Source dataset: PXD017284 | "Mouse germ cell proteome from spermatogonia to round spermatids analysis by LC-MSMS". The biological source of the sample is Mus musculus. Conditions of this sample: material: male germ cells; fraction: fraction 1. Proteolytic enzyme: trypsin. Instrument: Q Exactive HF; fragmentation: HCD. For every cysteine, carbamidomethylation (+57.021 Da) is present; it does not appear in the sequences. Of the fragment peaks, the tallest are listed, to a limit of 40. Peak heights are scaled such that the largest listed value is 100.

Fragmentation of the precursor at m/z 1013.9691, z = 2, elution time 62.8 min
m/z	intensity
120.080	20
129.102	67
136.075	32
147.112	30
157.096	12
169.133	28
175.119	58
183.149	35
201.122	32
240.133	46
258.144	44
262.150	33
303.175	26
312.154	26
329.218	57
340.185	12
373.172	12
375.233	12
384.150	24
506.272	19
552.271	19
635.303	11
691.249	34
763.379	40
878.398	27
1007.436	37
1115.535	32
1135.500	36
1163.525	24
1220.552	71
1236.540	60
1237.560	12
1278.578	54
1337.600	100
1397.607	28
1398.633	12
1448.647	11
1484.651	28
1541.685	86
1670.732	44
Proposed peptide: LSGVEGFTTQEDQEMLSR
Est. probability: 99%
Mods: none
Elemental formula: C84H135N23O33S
Bond coverage: 15 of 17
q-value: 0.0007
Protein match: DNA replication licensing factor MCM5 (Mcm5, P49718)
Residues: 657-674
Species: Mus musculus
Observed mass: 2025.924 Da
Peptide ends: one end was not made by the enzyme
Order not fixed by the main ion series: L1-S2, Q13-E14
Fragment assignments:
ion	m/z
y11	1337.600
y13	1541.685
GV-CO internal	129.102
y10	1236.540
y1	175.119
b3-H2O	240.133
y14	1670.732
b3	258.144
y6	763.379
y8	1007.436
y9	1135.500
y2	262.150
b2	201.122
y12	1484.651
y7	878.398
immonium F	120.080
y4	506.272
SGVE internal	373.172
y3	375.233
GV internal	157.096